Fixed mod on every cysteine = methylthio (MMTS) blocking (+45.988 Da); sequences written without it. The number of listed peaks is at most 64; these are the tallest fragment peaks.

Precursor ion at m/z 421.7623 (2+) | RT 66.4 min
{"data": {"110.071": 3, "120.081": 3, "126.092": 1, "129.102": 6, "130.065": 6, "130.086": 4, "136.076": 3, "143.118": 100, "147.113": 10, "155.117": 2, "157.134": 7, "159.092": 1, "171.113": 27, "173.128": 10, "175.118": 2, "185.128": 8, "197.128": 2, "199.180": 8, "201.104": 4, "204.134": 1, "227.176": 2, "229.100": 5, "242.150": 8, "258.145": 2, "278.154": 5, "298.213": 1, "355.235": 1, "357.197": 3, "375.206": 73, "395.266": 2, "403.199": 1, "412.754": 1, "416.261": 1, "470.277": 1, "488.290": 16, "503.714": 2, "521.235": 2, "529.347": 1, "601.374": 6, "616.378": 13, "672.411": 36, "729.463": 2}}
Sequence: GIAIIPMK
Estimated confidence: 99%
PTMs: none | Formula: C39H71N9O9S | Precursor mass error: +0.6 ppm | Intensity explained: 85% | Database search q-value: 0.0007 | Protein match: Aldehyde oxidase 3 (Aox3, Q5QE80) | Protein positions: 1001-1008 | Taxon: Rattus norvegicus | Neutral mass: 841.510 Da | Order taken from the database: G1-I2
Ion assignments:
y1: 147.113
y2: 278.154
y3: 375.206
y4: 488.290
y5: 601.374
y6: 672.411
b2: 171.113
b3: 242.150
b4: 355.235
y1-H2O: 129.102
y1-NH3: 130.086
y3-H2O: 357.197
y4-H2O: 470.277
a2: 143.118
precursor-H2O++: 412.754
internal IA-CO: 157.134
internal IA: 185.128
internal II-CO: 199.180
internal PM-CO: 201.104
internal II: 227.176
internal PM: 229.100
internal IAI: 298.213
internal AIIP: 395.266

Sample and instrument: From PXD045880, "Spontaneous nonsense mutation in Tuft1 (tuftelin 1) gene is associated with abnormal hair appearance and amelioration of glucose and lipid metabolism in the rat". Derived from Rattus norvegicus. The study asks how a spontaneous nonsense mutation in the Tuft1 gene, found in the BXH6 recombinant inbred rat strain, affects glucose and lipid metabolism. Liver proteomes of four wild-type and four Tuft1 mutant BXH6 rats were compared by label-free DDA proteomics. Sample details: strain: BXH6 recombinant inbred; material: liver; genotype: Tuft1 nonsense mutant. The digest was prepared with trypsin. Measured on Orbitrap Exploris 480 (HCD).